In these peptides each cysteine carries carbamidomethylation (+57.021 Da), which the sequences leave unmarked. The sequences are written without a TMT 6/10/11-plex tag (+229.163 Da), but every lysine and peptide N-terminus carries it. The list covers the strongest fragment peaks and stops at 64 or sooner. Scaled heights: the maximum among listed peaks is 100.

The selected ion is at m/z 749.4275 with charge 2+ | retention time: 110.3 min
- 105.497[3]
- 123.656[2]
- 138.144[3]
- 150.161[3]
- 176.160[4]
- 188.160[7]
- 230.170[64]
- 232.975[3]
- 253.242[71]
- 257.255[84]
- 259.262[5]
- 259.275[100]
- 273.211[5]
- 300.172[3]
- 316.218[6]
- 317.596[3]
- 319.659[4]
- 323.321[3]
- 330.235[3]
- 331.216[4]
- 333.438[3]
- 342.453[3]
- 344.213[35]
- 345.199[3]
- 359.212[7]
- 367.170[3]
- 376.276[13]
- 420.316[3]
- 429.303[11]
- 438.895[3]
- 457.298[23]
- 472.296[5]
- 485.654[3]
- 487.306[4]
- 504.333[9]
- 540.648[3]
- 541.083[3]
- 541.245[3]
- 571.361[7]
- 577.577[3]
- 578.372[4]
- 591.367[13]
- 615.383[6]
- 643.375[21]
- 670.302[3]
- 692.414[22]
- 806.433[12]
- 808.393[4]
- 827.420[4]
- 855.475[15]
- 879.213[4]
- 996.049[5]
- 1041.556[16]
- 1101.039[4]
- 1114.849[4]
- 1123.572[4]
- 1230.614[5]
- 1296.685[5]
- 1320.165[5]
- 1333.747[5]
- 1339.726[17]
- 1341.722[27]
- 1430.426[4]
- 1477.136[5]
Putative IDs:
#1 NIWYTSQK - confident
PTMs: only the fixed ones
Share of listed intensity explained: 37%
Source protein: alpha-L-fucosidase (MGAL_10B013050, A0A8B6C168)
Position in protein: 375-382
Observed mass: 1496.840 Da
Residues the ladder does not order: none
Assigned peaks:
ion	m/z
y1	376.28
y2	504.33
y3	591.37
y4	692.41
y5	855.48
y6	1041.56
b1	344.21
b2	457.30
b3	643.38
b4	806.43
y2-17	487.31
a1	316.22
a2	429.30
a3	615.38
intact tag	230.17

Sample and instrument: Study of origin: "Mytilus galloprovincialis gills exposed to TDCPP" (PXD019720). The origin of the sample is Mytilus galloprovincialis. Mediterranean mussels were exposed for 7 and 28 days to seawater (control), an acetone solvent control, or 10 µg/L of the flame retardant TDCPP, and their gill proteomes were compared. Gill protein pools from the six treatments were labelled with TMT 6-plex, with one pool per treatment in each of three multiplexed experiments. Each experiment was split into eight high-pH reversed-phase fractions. Sample conditions: run type: fraction series; material: gills; mixed conditions: control, solvent control (acetone) and TDCPP 10 µg/L at 7 and 28 days; extract: high pH reversed-phase peptide fraction; fraction: fraction 7. Proteolysis was carried out with trypsin. Instrument: LTQ Orbitrap Elite.